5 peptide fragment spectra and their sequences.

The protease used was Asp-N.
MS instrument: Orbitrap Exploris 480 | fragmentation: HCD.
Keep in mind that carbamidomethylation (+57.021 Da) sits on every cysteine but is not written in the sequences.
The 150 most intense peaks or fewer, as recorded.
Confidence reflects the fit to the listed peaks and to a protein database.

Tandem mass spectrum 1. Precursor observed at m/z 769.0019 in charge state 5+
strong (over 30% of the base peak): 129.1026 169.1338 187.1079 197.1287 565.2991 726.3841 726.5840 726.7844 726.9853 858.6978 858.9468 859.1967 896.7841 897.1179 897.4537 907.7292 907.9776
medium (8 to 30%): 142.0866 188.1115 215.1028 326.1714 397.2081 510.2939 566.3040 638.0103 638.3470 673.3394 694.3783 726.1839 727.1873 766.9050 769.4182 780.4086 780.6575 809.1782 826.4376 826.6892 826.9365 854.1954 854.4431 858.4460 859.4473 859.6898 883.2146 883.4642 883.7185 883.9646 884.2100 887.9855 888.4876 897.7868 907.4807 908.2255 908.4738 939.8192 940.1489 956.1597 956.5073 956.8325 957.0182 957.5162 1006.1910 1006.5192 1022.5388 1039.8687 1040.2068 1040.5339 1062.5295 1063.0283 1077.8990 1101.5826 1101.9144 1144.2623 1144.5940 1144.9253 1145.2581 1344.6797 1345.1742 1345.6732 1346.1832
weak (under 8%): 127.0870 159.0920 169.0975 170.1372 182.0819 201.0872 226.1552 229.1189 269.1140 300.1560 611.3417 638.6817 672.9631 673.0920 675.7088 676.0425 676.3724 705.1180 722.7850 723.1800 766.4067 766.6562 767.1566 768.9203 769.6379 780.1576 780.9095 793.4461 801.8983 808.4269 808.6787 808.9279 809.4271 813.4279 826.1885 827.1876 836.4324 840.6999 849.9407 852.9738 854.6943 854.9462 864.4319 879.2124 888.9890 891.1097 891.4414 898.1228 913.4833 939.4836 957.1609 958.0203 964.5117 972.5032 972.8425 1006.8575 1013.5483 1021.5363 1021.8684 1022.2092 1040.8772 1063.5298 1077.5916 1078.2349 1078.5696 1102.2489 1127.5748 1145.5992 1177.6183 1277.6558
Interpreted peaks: y1 +Y 182.0819, y2 +S 269.1140, y5 +PKA 565.2991, y7 +RD 836.4324, y8 +K 964.5117, y9 +L 1077.5916, y15++ 887.9855, y16++ +H 956.5073, y16+++ 638.0103, y17+++ +I 675.7088, y21+++ 864.4319, y22++ +P 1344.6797, y22+++ 896.7841, y23+++ +K 939.4836, y24+++ +V 972.5032, y25+++ +T 1006.1910, y26+++ +T 1039.8687, y29+++ +EAL 1144.2623, y31^5 +PV 726.1839, b2 +DV 215.1028, a2 187.1079, VEA internal 300.1560, PVE internal 326.1714, PVEA internal 397.2081, PVEAL internal 510.2939, PVEALT internal 611.3417, imm W 159.0920, a2 13C 188.1115, y5 13C 566.3040, y16+++ 13C 638.3470, y16+++ 13C2 638.6817, y17+++ 13C 676.0425, y17+++ 13C2 676.3724, y31^5 13C 726.3841, y31^5 13C2 726.5840, y31^5 13C3 726.7844, y15++ 13C 888.4876, y15++ 13C2 888.9890, y22+++ 13C 897.1179, y22+++ 13C2 897.4537, y22+++ 13C3 897.7868, y23+++ 13C 939.8192, y23+++ 13C2 940.1489, y24+++ 13C 972.8425, y25+++ 13C 1006.5192, y25+++ 13C2 1006.8575, y26+++ 13C 1040.2068, y26+++ 13C2 1040.5339, y26+++ 13C3 1040.8772, y29+++ 13C 1144.5940, y29+++ 13C2 1144.9253, y29+++ 13C3 1145.2581, y22++ 13C 1345.1742, y22++ 13C2 1345.6732, y22++ 13C3 1346.1832
Shortlist:
1. DVPVEALTTVKPYCNEIHAQAQLWLKRDPKASY, confident
Modified residues: only the fixed ones
Elemental formula: C173H270N46O51S
Theoretical neutral mass: 3839.9669 Da
Explained intensity: 47%

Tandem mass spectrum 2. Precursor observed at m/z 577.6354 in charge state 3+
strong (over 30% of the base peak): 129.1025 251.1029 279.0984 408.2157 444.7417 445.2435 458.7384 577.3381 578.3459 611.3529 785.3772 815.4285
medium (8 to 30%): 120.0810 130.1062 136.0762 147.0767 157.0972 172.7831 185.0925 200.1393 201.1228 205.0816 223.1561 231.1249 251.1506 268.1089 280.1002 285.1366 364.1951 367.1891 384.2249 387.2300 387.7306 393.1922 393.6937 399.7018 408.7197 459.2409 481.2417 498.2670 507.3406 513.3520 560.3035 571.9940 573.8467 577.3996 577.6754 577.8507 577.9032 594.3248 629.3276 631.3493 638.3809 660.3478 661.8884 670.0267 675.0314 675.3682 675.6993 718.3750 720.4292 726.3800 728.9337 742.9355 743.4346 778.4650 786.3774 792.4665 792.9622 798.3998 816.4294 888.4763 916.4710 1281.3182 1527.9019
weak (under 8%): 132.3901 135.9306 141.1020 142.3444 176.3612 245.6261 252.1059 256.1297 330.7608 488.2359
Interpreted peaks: y2 +DA 205.0816, y5 +KNL 560.3035, y6 +A 631.3493, y7 +S 718.3750, y8 +P 815.4285, y8++ 408.2157, b2 +DY 279.0984, b7 916.4710, b7++ 458.7384, y8-NH3 798.3998, y8-NH3++ 399.7018, b6-H2O 785.3772, b6-H2O++ 393.1922, b8-H2O++ 498.2670, a2 251.1029, a7 888.4763, PSA internal 256.1297, PSAK internal 384.2249, KKHI internal 507.3406, PSAKNL internal 611.3529, imm Y 136.0762, a2 13C 252.1059, b2 13C 280.1002, y8++ 13C 408.7197, b7++ 13C 459.2409, b6-H2O 13C 786.3774, y8 13C 816.4294
Shortlist:
1. DYMKKHIPSAKNLDA, fairly confident
Modified residues: none
Elemental formula: C76H123N21O23S
Theoretical neutral mass: 1729.8821 Da
Explained intensity: 42%

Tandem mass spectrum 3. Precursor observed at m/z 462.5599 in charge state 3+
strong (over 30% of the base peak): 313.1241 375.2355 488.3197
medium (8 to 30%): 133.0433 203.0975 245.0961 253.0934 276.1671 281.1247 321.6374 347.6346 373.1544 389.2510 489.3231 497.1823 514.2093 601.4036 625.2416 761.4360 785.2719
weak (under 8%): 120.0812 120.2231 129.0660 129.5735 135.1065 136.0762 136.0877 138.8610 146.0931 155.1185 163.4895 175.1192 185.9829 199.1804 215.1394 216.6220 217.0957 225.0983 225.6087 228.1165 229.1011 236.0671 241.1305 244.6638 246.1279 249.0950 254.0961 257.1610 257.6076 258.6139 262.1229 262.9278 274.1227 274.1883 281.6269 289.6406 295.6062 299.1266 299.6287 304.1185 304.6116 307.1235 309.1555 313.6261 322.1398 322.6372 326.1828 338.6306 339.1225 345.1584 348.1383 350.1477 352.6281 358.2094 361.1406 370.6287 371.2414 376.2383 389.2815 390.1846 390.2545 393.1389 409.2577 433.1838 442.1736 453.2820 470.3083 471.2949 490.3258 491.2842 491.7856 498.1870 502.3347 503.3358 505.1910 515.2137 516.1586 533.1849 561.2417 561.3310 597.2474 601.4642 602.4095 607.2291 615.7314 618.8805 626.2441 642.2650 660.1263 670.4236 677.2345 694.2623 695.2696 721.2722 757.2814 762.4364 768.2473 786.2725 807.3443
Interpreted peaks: y2 +RV 274.1883, y3 +T 375.2355, y4 +L 488.3197, y4++ 244.6638, y5 +I 601.4036, y6 +C 761.4360, b2 +DH 253.0934, b3 +P 350.1477, b4 +M[Oxidation] 497.1823, b4++ 249.0950, b5 +Q 625.2416, b5++ 313.1241, b6 +C 785.2719, b6++ 393.1389, y2-NH3 257.1610, y3-NH3 358.2094, y4-H2O 470.3083, y4-NH3 471.2949, b4-CH4SO 433.1838, b5-CH4SO 561.2417, b5-H2O 607.2291, b5-H2O++ 304.1185, b5-NH3++ 304.6116, b6-CH4SO 721.2722, b6-NH3 768.2473, a2 225.0983, a5 597.2474, a6 757.2814, LT internal 215.1394, PM[Oxidation] internal 245.0961, CI-CO internal 246.1279, CI internal 274.1227, LTR internal 371.2414, PM[Oxidation]Q internal 373.1544, PM[Oxidation]QC internal 533.1849, imm C(cam) 133.0433, b2 13C 254.0961, b5++ 13C 313.6261, y3 13C 376.2383, y4 13C 489.3231, y4 13C2 490.3258, b4 13C 498.1870, y5 13C 602.4095, b5 13C 626.2441, y6 13C 762.4364, b6 13C 786.2725
Shortlist:
1. DHPM[Oxidation]QCILTRV, confident
Modified residues: oxidation on M4
Elemental formula: C57H96N18O18S2
Theoretical neutral mass: 1384.6591 Da
Explained intensity: 65%

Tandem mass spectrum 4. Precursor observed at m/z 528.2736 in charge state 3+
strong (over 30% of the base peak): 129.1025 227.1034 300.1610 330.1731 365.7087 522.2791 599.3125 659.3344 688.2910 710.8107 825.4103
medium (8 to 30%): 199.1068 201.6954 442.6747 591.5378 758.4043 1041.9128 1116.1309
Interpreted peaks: y5 599.3125, y5++ 300.1610, y7 +PE 825.4103, b4 522.2791, b5 +H 659.3344, b5++ 330.1731, b6 +V 758.4043, PE-CO internal 199.1068, PE internal 227.1034
Shortlist:
1. DRLHHVPEPPERT, fairly confident
Modified residues: none
Elemental formula: C68H107N23O21
Theoretical neutral mass: 1581.8012 Da
Explained intensity: 67%

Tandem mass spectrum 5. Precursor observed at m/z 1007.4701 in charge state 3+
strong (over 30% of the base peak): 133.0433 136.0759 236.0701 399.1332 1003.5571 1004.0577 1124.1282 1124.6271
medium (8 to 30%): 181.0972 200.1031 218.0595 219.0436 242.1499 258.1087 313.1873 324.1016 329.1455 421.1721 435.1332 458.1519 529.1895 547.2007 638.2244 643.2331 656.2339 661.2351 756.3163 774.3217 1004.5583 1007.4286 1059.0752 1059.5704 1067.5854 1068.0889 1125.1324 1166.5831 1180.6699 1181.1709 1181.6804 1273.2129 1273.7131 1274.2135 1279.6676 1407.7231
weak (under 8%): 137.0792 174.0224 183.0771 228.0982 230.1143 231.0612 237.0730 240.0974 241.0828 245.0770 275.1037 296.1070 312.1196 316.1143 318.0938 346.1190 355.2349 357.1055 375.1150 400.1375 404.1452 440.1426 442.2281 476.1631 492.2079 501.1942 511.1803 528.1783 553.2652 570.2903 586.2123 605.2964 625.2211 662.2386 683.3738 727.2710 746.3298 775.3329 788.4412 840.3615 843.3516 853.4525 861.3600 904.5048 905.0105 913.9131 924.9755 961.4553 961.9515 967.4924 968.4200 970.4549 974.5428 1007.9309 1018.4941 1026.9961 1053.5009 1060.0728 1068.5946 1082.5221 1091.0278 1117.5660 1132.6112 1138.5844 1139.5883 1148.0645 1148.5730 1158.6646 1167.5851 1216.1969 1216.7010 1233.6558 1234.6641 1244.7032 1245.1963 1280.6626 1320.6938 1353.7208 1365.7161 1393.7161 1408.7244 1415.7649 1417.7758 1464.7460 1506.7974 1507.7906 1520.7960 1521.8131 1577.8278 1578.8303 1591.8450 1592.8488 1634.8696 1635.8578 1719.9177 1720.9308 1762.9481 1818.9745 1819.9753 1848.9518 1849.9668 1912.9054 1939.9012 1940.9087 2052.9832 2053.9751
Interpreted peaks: y2 +CG 236.0701, y3 +Y 399.1332, y4 +E 528.1783, y5 +Q 656.2339, y6 +A 727.2710, y7 +L 840.3615, y8 +Q 968.4200, b2 +DD 231.0612, b3 +S 318.0938, b4 +G 375.1150, b5 +T 476.1631, b6 +A 547.2007, b9 +GGI 774.3217, b10 +S 861.3600, b19++ 913.9131, b20 +I 1939.9012, b20++ 970.4549, b21 +L 2052.9832, b21++ 1026.9961, b22++ +Q 1091.0278, y2-H2O 218.0595, y5-H2O 638.2244, b4-H2O 357.1055, b5-H2O 458.1519, b6-H2O 529.1895, b7-H2O 586.2123, b8-H2O 643.2331, b9-H2O 756.3163, b10-H2O 843.3516, b20-H2O++ 961.4553, b22-NH3++ 1082.5221, a9 746.3298, GTA internal 230.1143, QLA internal 313.1873, AQE internal 329.1455, ILQ internal 355.2349, QEY internal 421.1721, LAQE internal 442.2281, AQEY internal 492.2079, imm C(cam) 133.0433, imm Y 136.0759, imm Y 13C 137.0792, y2 13C 237.0730, y3 13C 400.1375, b20-H2O++ 13C 961.9515, b20 13C 1940.9087, b21 13C 2053.9751
Shortlist:
1. DDSGTAGGISSTSASVNRYILQLAQEYCG, confident
Modified residues: only the fixed ones
Elemental formula: C125H198N36O49S
Theoretical neutral mass: 3019.3829 Da
Explained intensity: 37%